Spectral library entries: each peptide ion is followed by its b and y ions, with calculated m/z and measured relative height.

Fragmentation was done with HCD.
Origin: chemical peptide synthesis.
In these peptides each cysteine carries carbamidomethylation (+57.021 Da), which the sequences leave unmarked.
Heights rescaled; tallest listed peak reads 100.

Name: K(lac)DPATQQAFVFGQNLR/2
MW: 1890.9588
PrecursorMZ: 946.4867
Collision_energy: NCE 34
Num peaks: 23
175.119 55 y1+
288.203 10 y2+
316.150 60 b2+
402.246 9 y3+
413.203 13 b3+
484.240 10 b4+
530.305 6 y4+
585.288 7 b5+
587.326 51 y5+
590.317 16 y10++
713.346 5 b6+
734.394 89 y6+
788.915 13 y14++
833.463 45 y7+
841.405 7 b7+
912.442 5 b8+
980.531 78 y8+
1051.568 100 y9+
1179.627 72 y10+
1307.686 55 y11+
1408.733 60 y12+
1479.770 15 y13+
1576.823 41 y14+

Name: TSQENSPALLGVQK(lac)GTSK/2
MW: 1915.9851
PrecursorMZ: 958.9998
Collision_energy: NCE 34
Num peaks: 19
147.113 11 y1+
189.087 10 b2+
234.145 8 y2+
317.146 10 b3+
335.193 4 y3+
392.214 16 y4+
446.188 11 b4+
592.330 28 y5+
647.263 7 b6+
720.389 25 y6+
819.457 9 y7+
876.479 76 y8+
989.563 36 y9+
1102.647 19 y10+
1173.684 8 y11+
1270.737 100 y12+
1357.769 27 y13+
1471.812 12 y14+
1600.854 7 y15+

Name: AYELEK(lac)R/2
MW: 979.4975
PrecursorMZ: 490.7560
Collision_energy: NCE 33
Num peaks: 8
175.119 62 y1+
235.108 39 b2+
364.150 7 b3+
375.235 38 y2+
504.278 24 y3+
617.362 62 y4+
746.404 100 y5+
909.468 6 y6+

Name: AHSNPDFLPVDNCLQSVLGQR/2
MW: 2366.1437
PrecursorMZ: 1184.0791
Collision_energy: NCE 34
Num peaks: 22
175.119 17 y1+
209.103 64 b2+
296.135 19 b3+
360.199 8 y3+
410.178 14 b4+
473.283 12 y4+
622.258 4 b6+
659.383 8 y6+
743.378 4 y13++
769.326 8 b7+
787.442 6 y7+
882.410 10 b8+
900.526 5 y8+
1060.557 4 y9+
1174.600 38 y10+
1289.627 8 y11+
1388.695 5 y12+
1485.748 100 y13+
1598.832 17 y14+
1745.900 12 y15+
1860.927 5 y16+
1957.980 10 y17+

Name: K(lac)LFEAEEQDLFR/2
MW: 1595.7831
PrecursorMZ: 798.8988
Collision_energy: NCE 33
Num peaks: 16
175.119 14 y1+
314.207 27 b2+
322.187 6 y2+
435.271 15 y3+
461.276 24 b3+
550.298 5 y4+
590.318 2 b4+
678.357 10 y5+
790.398 3 b6+
807.400 16 y6+
919.441 2 b7+
936.442 23 y7+
1007.479 50 y8+
1136.522 38 y9+
1283.590 100 y10+
1396.674 18 y11+

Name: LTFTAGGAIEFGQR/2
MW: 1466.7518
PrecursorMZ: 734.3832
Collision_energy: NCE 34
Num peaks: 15
175.119 25 y1+
215.139 29 b2+
303.178 6 y2+
360.199 8 y3+
507.267 21 y4+
636.310 19 y5+
749.394 18 y6+
820.431 11 y7+
877.453 30 y8+
934.474 100 y9+
1005.511 70 y10+
1106.559 47 y11+
1253.627 21 y12+
1293.647 7 b13+
1354.675 3 y13+

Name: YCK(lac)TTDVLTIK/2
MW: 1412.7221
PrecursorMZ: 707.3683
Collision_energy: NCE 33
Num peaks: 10
147.113 41 y1+
260.197 21 y2+
361.245 36 y3+
474.329 23 y4+
545.821 5 y9++
573.397 23 y5+
688.424 14 y6+
789.472 40 y7+
890.519 100 y8+
1090.635 69 y9+

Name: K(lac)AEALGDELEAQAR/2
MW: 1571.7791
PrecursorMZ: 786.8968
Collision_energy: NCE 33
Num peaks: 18
175.119 25 y1+
246.156 5 y2+
272.160 32 b2+
374.215 4 y3+
401.203 46 b3+
445.252 15 y4+
466.228 2 y8++
472.240 15 b4+
574.294 11 y5+
585.324 4 b5+
687.378 13 y6+
816.421 18 y7+
931.448 14 y8+
988.469 100 y9+
1101.553 43 y10+
1172.591 35 y11+
1301.633 44 y12+
1372.670 12 y13+

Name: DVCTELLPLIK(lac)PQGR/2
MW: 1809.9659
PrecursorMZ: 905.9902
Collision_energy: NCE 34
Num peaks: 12
175.119 10 y1+
215.103 4 b2+
232.140 2 y2+
457.252 17 y4+
657.368 10 y5+
770.452 4 y6+
883.536 3 y7+
980.589 100 y8+
1093.673 18 y9+
1206.757 9 y10+
1335.799 5 y11+
1436.847 4 y12+

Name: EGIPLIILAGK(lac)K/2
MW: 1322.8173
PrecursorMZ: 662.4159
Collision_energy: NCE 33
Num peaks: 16
147.113 9 y1+
187.071 45 b2+
300.155 7 b3+
347.229 9 y2+
397.208 4 b4+
404.250 30 y3+
475.287 43 y4+
510.292 5 b5+
512.842 30 y9++
588.372 50 y5+
589.363 12 b11++
623.376 2 b6+
701.456 78 y6+
814.540 83 y7+
927.624 28 y8+
1024.677 100 y9+

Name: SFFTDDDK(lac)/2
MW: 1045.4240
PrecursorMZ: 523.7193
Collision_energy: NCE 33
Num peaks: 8
219.134 2 y1+
235.108 36 b2+
334.161 51 y2+
449.188 22 y3+
564.215 30 y4+
665.262 60 y5+
812.331 100 y6+
959.399 2 y7+